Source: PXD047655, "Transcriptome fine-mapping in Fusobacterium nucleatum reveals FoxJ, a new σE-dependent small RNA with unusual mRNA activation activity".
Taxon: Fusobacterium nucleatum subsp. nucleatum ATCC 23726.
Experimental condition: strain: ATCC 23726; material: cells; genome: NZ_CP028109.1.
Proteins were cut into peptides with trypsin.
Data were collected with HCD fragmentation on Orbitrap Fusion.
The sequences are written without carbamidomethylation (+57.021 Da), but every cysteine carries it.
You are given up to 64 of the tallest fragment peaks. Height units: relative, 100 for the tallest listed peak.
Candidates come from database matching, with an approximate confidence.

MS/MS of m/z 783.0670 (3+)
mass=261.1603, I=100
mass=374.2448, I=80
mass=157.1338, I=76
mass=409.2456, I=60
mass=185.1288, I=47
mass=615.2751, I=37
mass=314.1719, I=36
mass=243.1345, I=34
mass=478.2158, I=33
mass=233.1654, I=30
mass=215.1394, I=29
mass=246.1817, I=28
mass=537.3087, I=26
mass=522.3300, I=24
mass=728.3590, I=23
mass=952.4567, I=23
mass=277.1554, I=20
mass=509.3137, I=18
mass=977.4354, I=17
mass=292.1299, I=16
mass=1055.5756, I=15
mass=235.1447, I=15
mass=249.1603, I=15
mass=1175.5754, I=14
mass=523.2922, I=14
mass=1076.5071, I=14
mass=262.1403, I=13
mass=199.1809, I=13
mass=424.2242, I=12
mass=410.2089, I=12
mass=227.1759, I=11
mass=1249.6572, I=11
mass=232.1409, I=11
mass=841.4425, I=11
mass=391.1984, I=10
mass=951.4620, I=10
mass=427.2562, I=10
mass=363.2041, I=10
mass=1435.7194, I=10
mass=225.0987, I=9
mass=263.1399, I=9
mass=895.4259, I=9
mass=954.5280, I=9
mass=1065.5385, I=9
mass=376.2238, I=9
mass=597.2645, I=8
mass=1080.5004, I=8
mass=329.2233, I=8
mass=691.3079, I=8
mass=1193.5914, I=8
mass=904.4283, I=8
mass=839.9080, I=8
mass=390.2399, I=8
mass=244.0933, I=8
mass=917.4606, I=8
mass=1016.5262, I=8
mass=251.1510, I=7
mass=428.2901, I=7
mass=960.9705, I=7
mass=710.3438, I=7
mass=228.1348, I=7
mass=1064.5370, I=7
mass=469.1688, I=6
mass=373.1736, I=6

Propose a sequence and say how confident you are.
AIELLENEGEGHTLIIHSEDK (99%)

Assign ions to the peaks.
{"a(2)": 157.13, "b(4)-18": 409.25, "b(2)": 185.13, "y(5)": 615.28, "b(3)": 314.17, "int. IE": 243.13, "y(4)": 478.22, "int. TL": 215.14, "b(5)-18": 522.33, "y(6)": 728.36, "b(9)-17": 952.46, "y(9)": 1055.58, "y(2)": 262.14, "int. LL-28": 199.18, "int. LL": 227.18, "y(11)": 1249.66, "y(7)": 841.44, "b(4)": 427.26, "y(13)": 1435.72, "int. HS": 225.10, "y(8)": 954.53, "y(5)-18": 597.26, "y(16)^2": 904.43, "y(15)^2": 839.91, "int. EN": 244.09, "int. IH": 251.15, "y(17)^2": 960.97, "y(6)-18": 710.34, "int. HSED": 469.17, "y(3)-18": 373.17}

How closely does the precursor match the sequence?
theoretical_mz=783.0640; error=+3.8 ppm.